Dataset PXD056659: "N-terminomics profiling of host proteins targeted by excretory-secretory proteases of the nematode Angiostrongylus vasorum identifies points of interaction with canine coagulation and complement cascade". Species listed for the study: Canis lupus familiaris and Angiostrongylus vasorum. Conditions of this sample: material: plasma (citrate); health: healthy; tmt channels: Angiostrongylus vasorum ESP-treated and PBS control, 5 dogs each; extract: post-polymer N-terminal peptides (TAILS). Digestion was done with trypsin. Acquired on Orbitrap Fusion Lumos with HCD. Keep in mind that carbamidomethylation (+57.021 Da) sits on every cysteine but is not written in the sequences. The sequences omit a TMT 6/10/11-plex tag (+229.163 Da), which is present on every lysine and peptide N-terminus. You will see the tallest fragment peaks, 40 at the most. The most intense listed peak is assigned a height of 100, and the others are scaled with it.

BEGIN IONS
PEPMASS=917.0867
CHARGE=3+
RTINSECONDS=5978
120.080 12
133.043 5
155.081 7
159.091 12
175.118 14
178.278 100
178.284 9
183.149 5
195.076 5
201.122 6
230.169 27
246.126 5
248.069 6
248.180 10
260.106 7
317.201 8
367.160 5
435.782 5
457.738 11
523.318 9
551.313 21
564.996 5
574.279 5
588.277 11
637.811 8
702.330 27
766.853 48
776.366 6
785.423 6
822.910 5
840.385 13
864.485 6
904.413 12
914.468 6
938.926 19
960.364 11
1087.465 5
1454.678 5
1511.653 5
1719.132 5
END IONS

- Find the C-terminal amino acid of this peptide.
  It is phenylalanine (F).

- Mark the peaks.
  317.201 b1 +S
551.313 b3 +PH
785.423 b5 +PH
914.468 b6 +E
457.738 b6^2
588.277 b8^2 +TC
637.811 b9^2 +V
702.330 b10^2 +E
766.853 b11^2 +E
840.385 b12^2 +F
904.413 b13^2 +Q
938.926 b14-H2O^2
523.318 a3
201.122 SL internal
248.069 SC internal
260.106 CV internal
120.080 imm F
133.043 imm C(cam)
230.169 intact tag

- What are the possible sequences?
  - SPHPHETCVEEFQSLTSCLDF (99%)

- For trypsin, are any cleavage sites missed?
  Missed cleavages: none.

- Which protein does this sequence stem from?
  Apolipoprotein M (APOM, A0A8C0MAQ8, Canis lupus), residues 150 to 170 (shared; other genes: 1).

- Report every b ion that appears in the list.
  b1, b3, b5, b6, b8, b9, b10, b11, b12 and b13.

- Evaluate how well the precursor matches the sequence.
  Calculated m/z: 917.0860; error: +0.7 ppm.